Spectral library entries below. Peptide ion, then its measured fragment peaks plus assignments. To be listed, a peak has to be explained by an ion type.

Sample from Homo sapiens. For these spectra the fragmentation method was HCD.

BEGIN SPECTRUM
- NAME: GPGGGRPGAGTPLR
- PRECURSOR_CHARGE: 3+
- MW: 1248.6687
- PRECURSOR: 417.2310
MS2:
• (112.087 3) = imm R-NH3
• (127.087 51) = a(2)
• (155.081 16) = b(2)
• (158.092 3) = y(1)-NH3
• (175.119 20) = y(1)
• (183.149 3) = int. PL-CO
• (211.144 2) = int. PL
• (212.103 2) = b(3)
• (328.173 10) = int. GGGR
• (368.229 6) = y(3)-NH3
• (382.693 1) = b(10)^2
• (384.721 5) = y(8)^2
• (398.222 7) = y(13)^3
• (411.228 1) = precursor-H2O^3
• (454.260 1) = y(9)-NH3^2
• (491.282 3) = y(10)^2
• (519.793 13) = y(11)^2
• (539.300 2) = y(12)-H2O^2
• (539.792 3) = y(12)-NH3^2
• (543.324 4) = y(5)
• (548.304 100) = y(12)^2
• (614.361 2) = y(6)
• (671.382 4) = y(7)
• (768.435 25) = y(8)
END SPECTRUM
Posterior probability: 99%